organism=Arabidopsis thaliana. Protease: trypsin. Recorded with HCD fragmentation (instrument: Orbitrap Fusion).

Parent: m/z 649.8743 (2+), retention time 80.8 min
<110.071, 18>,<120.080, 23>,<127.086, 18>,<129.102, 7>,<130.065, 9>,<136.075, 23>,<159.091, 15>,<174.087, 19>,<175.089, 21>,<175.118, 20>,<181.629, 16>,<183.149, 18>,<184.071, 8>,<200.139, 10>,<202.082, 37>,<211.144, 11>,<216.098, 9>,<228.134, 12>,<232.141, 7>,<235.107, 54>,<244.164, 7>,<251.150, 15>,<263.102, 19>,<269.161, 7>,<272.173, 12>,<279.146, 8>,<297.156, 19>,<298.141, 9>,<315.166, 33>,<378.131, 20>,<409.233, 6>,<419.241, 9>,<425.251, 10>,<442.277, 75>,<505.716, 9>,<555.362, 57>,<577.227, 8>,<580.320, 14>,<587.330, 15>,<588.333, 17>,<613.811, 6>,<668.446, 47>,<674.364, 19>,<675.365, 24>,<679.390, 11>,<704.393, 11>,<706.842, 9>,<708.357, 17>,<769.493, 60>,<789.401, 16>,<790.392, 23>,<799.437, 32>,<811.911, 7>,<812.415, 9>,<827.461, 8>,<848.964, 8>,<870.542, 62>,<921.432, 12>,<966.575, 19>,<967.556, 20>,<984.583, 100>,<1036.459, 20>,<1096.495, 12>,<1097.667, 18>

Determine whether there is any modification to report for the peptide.
No, none to report.

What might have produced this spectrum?
#1 NSLNTTILPLGR	99%

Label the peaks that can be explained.
y1 +R = 175.118 | y2 +G = 232.141 | y4 +PL = 442.277 | y5 +L = 555.362 | y6 +I = 668.446 | y7 +T = 769.493 | y8 +T = 870.542 | y9 +N = 984.583 | y10 +L = 1097.667 | b2 +NS = 202.082 | b3 +L = 315.166 | y4-NH3 = 425.251 | y9-H2O = 966.575 | y9-NH3 = 967.556 | b2-H2O = 184.071 | b3-H2O = 297.156 | b3-NH3 = 298.141 | a2 = 174.087 | LP-CO internal = 183.149 | LN-CO internal = 200.139 | LP internal = 211.144 | NT internal = 216.098 | LN internal = 228.134

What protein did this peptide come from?
non-specific serine/threonine protein kinase (AT9943_LOCUS18925, A0A7G2F6V9), residues 547 to 558; number of other genes with the same peptide: 5.

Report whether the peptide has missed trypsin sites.
Missed sites: 0.